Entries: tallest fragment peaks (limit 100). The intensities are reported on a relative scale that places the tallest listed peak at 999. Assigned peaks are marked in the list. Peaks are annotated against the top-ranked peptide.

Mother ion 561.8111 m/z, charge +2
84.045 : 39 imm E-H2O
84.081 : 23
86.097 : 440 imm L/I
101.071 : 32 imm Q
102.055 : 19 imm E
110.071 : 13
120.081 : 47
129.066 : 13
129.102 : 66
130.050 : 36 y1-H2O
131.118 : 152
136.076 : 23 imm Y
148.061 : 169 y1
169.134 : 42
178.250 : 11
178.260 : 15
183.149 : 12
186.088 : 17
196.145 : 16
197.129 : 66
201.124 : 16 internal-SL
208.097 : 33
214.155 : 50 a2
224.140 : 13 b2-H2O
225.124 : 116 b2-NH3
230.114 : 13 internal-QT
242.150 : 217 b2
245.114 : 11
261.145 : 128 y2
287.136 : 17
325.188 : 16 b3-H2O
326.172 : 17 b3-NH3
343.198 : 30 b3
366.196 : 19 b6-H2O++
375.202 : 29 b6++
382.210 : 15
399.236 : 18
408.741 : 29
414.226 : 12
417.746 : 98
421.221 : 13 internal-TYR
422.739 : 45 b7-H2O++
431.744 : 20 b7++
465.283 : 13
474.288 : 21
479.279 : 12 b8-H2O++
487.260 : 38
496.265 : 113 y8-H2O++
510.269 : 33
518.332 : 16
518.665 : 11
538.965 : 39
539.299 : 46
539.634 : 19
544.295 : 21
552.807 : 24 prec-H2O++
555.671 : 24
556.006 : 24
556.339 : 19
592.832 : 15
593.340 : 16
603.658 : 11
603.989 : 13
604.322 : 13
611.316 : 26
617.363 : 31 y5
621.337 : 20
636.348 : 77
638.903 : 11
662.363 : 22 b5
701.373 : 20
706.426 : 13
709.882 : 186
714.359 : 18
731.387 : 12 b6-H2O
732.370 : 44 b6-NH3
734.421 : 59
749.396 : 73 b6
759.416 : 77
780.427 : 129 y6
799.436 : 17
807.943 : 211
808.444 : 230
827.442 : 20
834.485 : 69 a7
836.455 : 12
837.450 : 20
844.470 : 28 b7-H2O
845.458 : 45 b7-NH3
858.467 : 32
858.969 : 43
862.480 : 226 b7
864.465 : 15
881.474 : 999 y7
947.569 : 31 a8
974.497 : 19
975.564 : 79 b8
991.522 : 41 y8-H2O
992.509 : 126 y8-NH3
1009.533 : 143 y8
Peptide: IQTYRSLLE (99%)
PTMs: none
Calculated mass: 1121.6081 Da
Species: Homo sapiens
Residues the ladder does not order: none

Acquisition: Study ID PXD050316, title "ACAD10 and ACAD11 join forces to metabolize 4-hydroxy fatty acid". Organism(s): Homo sapiens. The study examines how ACAD10 and ACAD11 metabolize 4-hydroxy fatty acids and how ACAD10 is internally cleaved during maturation. This dataset contains proteomic analysis of HA-tagged ACAD10 pulled down from HepG2 cells, used to map the internal cleavage site of ACAD10 by searching with trypsin or GluC (semi-specific) digestion settings. Recorded for this sample: material: cell lysate affinity pull-down; extract: anti-HA pull-down. Digestion: Glu-C. Instrument used: Orbitrap Fusion Lumos. Fragmentation used: HCD.